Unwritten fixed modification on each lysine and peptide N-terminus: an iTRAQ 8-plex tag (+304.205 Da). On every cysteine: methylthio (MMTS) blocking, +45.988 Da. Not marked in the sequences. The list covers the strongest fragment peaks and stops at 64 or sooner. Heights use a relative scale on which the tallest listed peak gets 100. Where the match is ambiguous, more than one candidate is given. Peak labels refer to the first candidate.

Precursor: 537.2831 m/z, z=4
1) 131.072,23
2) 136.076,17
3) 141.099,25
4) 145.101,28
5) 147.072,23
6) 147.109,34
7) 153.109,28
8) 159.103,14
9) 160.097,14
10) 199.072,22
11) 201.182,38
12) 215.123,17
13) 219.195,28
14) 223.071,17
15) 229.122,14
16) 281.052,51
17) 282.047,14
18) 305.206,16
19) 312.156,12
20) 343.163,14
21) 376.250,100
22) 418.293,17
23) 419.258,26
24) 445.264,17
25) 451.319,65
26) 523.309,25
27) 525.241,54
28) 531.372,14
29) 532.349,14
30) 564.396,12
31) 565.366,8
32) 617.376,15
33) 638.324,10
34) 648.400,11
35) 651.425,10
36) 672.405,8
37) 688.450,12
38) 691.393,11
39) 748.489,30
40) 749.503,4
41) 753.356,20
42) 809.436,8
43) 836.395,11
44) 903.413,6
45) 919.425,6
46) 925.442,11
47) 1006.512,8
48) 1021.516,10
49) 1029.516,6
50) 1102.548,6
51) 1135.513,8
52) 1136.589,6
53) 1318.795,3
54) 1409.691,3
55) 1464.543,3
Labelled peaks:
343.163	internal VEN
376.250	b1
451.319	y1
525.241	b2
564.396	y2
638.324	b3
651.425	y3
748.489	y4
753.356	b4
836.395	b5-H2O
925.442	b6
1006.512	b7-H2O
Ranking:
- ACLDTAVENMPSLK (secure)
Modifications: only the fixed ones; Elemental formula: C77[13C]14H156N22[15N]2O28S3; Monoisotopic mass: 2145.1093 Da; Precursor error: -2.8 ppm; Share of listed intensity explained: 34%; Backbone bonds with an ion: 9 of 13; Source protein: Fatty acid synthase (FASN, P49327); Protein's organism: Homo sapiens; Measured neutral mass: 2145.103 Da

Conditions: Source species: Homo sapiens. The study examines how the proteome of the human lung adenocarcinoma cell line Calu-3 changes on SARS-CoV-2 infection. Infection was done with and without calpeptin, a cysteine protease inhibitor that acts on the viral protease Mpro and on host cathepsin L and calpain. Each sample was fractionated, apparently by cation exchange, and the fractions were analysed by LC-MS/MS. Conditions of this sample: strain: Calu-3; material: cells. Cleavage enzyme: trypsin. Spectrometer: TripleTOF 5600.